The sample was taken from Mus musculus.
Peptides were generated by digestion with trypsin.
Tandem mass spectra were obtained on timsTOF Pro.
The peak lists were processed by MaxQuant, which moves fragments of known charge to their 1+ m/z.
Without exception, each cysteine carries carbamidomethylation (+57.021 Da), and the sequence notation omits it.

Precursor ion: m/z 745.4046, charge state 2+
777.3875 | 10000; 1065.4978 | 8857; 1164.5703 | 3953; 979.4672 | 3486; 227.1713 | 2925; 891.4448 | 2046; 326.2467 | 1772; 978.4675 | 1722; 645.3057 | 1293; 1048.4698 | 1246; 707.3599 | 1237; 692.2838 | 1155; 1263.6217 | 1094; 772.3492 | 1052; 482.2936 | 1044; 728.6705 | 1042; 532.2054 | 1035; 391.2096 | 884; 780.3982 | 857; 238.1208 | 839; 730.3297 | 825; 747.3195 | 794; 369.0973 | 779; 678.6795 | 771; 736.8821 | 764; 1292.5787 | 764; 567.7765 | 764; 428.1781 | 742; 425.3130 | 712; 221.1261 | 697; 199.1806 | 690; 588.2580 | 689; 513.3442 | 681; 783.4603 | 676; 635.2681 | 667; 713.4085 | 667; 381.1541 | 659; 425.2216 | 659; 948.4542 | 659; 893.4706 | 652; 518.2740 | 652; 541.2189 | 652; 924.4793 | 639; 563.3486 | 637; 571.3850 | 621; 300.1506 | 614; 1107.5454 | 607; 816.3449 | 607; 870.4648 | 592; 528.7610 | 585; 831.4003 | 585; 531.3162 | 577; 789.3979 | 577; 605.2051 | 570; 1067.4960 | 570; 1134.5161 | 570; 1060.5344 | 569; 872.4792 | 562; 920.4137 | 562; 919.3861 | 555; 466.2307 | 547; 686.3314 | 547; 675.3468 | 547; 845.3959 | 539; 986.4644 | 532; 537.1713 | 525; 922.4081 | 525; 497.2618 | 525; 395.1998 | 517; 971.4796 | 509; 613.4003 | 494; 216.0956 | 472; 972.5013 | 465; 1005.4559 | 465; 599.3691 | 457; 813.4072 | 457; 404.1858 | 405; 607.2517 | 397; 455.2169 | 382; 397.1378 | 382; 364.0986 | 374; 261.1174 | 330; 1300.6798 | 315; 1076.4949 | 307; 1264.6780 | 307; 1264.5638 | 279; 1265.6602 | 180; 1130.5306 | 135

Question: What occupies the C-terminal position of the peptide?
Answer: Arginine [R].

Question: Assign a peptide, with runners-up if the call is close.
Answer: {"LLVVSSNPYLGDGR": "99%"}

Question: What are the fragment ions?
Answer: 199.1806: a2, 227.1713: b2, 326.2467: b3, 404.1858: y4, 425.3130: b4, 571.3850: a6, 599.3691: b6, 713.4085: b7, 736.8821: prec-NH3^2, 777.3875: y7, 891.4448: y8, 978.4675: y9, 1048.4698: y10-NH3, 1065.4978: y10, 1164.5703: y11, 1263.6217: y12

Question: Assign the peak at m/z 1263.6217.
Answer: Peak m/z 1263.6217 -> y12: the last 12 residues (VVSSNPYLGDGR), charge 1+.